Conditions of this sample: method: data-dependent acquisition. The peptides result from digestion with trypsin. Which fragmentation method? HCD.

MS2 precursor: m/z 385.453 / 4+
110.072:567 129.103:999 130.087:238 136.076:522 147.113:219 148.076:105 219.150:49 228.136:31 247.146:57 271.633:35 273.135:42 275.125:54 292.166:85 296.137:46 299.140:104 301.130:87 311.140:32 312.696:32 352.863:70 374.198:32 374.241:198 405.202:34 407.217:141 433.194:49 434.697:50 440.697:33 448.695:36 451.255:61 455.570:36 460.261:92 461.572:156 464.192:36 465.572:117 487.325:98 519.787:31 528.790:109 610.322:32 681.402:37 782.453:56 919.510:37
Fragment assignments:
| m/z | ion |
|---|---|
| 110.07 | Imm-H |
| 129.10 | a1 |
| 130.09 | y1-NH3 |
| 136.08 | Imm-Y |
| 147.11 | y1 |
| 228.14 | internal IGG |
| 273.14 | internal YH-CO |
| 275.13 | internal HH |
| 292.17 | a2 |
| 296.14 | internal HTG |
| 301.13 | internal YH |
| 312.70 | y6++ |
| 352.86 | y10+++ |
| 374.24 | y4 |
| 407.22 | y11+++ |
| 433.19 | internal HHTG |
| 451.26 | y9-H2O++ |
| 460.26 | y9++ |
| 461.57 | y12+++ |
| 464.19 | internal YYH |
| 487.33 | y5 |
| 519.79 | y10-H2O++ |
| 528.79 | y10++ |
| 610.32 | y11++ |
| 681.40 | y7 |
| 782.45 | y8 |
| 919.51 | y9 |
Rank 1: [Carbamidomethyl]-VYYHHTGHIGGIK
Match confidence: 80%
Close rivals: none